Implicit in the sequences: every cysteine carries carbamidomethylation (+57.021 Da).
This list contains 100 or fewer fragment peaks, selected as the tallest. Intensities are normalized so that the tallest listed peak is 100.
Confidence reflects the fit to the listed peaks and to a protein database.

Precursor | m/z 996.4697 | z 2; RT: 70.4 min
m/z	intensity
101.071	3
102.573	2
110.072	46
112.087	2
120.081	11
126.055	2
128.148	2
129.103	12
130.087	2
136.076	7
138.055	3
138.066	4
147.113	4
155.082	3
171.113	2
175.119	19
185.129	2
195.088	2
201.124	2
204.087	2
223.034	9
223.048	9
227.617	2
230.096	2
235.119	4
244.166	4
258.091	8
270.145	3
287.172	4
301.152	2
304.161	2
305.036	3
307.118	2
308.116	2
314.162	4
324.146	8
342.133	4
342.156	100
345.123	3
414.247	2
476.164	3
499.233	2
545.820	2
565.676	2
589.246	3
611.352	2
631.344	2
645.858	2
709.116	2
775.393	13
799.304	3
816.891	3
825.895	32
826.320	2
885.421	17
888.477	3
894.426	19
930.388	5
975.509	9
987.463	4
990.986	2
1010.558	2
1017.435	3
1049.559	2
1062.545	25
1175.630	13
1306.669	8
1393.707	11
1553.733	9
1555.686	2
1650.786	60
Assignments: 175.119 -> y(1); 304.161 -> y(2); 631.344 -> y(5); 775.393 -> y(7); 888.477 -> y(8); 975.509 -> y(9); 1062.545 -> y(10); 1175.630 -> y(11); 1306.669 -> y(12); 1393.707 -> y(13); 1553.733 -> y(14); 1650.786 -> y(15); 825.895 -> y(15)++; 894.426 -> y(16)++; 342.156 -> b(3); 930.388 -> b(8); 1017.435 -> b(9); 816.891 -> y(15)-H2O++; 885.421 -> y(16)-H2O++; 324.146 -> b(3)-H2O; 799.304 -> b(7)-H2O; 314.162 -> a(3); 987.463 -> precursor-H2O++; 171.113 -> LG internal; 195.088 -> GH internal; 201.124 -> LS internal; 230.096 -> PC-CO internal; 235.119 -> HP internal; 258.091 -> PC internal; 345.123 -> PCS internal; 476.164 -> PCSM internal; 589.246 -> PCSML internal; 110.072 -> imm(H); 112.087 -> imm(R-NH3); 120.081 -> imm(F)
Top candidate: FGHPCSMLSSLGSEVVER
How sure: 99%
Next best: nothing close
Error: +0.4 ppm; Matched intensity: 80%; Protein: Immunoglobulin-like domain-containing receptor 1 (ILDR1, Q86SU0); Residues: 310-327; Taxon: Homo sapiens; Precursor neutral mass: 1990.925 Da; Residues whose order the peaks leave open: F1-G2, G12-S13, E14-V16

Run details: Species of origin: Homo sapiens. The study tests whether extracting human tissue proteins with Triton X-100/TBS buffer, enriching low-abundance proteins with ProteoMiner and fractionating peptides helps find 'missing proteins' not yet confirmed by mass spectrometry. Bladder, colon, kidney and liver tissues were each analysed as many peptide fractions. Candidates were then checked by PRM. Recorded for this sample: material: kidney tissue; method: LC-MS/MS, Q Exactive HF. Digestion enzyme: trypsin. Fragmentation: HCD.